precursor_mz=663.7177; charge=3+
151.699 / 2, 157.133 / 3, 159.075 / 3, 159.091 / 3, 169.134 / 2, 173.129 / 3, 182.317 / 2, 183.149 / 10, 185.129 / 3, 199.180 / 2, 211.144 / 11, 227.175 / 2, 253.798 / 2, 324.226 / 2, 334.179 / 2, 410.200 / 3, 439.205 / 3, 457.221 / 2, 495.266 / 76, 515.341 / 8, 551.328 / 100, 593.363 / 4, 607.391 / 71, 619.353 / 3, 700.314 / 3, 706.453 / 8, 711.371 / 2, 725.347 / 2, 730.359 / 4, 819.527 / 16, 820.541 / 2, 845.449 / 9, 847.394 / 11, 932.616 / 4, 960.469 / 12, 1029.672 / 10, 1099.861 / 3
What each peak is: 159.091 [imm W]; 324.226 [internal-IPL]; 439.205 [b4-H2O]; 457.221 [b4]; 515.341 [y9²⁺]; 593.363 [y5]; 700.314 [b6]; 706.453 [y6]; 819.527 [y7]; 847.394 [b7]; 932.616 [y8]; 960.469 [b8]; 1029.672 [y9]
Proposed peptide: TAFHWGFIPLIIYLGLK [very strong, 99%]
Modified residues: none
Precursor error: +1.3 ppm
Explained intensity: 21%
Bonds covered: 8 of 16
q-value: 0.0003
Source protein: Mitochondrial import receptor subunit TOM7 homolog (NEMVEDRAFT_v1g240825, A7RUQ7)
Residues: 21-37
Neutral mass: 1988.131 Da
Order not fixed by the main ion series: T1-H4, W5-G6, Y13-K17

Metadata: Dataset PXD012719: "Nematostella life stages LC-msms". Organism: Nematostella vectensis. Protease used: trypsin. Acquisition details: instrument Q Exactive, fragmentation HCD.